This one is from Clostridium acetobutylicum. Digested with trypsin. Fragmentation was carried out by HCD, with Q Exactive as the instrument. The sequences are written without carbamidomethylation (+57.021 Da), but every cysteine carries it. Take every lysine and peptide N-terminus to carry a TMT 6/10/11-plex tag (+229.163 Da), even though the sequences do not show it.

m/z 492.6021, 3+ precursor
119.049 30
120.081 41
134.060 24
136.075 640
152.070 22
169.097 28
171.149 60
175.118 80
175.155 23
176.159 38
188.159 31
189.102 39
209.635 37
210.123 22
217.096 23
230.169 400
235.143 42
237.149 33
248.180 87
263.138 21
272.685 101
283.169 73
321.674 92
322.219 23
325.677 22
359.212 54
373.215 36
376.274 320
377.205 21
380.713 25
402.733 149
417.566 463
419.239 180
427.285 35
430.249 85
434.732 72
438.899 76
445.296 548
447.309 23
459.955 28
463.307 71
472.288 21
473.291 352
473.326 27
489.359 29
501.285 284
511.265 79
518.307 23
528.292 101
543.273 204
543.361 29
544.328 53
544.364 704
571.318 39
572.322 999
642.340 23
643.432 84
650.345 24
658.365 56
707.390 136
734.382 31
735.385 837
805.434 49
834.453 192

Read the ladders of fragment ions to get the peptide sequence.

Precursor m/z = 492.6021, charge = 3+, neutral mass = 1474.784 Da.

y series, read from the C-terminus, starting from water plus a proton (19.018):
y1 376.274: +357.256 = K(+229.16)
y2 543.273: +166.999 = S(+79.97)
y3 642.340: +99.067 = V
How far from the last y ion to MH+? 833.45 = a gap, not read here

b ladder, read from the N-terminal end, beginning with a proton (1.007):
b1 359.212: +358.205 = E with the terminal +229.16
b2 430.249: +71.037 = A
b3 501.285: +71.036 = A
b4 572.322: +71.037 = A
b5 735.385: +163.063 = Y
b6 834.453: +99.068 = V
Step from the final b ion to the whole peptide (MH+ - H2O): 623.33 = a gap, not read here

The matched peptide is EAAAYVVS[Phospho]K, calculated mass 1474.784 Da.

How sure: confident
Marked peaks:
* 572.322 = b4+
* 735.385 = b5+
* 544.364 = y3-H3PO4+
* 136.075 = imm. Y
* 445.296 = y2-H3PO4+
* 230.169 = intact tag
* 473.291 = a3+
* 376.274 = y1+
* 501.285 = b3+
* 543.273 = y2+
* 834.453 = b6+
* 707.390 = a5+
* 272.685 = y3-H3PO4++
* 321.674 = y3++
* 430.249 = b2+
* 643.432 = y4-H3PO4+
* 359.212 = b1+
* 544.328 = a4+
* 322.219 = y4-H3PO4++
* 642.340 = y3+
* 263.138 = y2-H2O++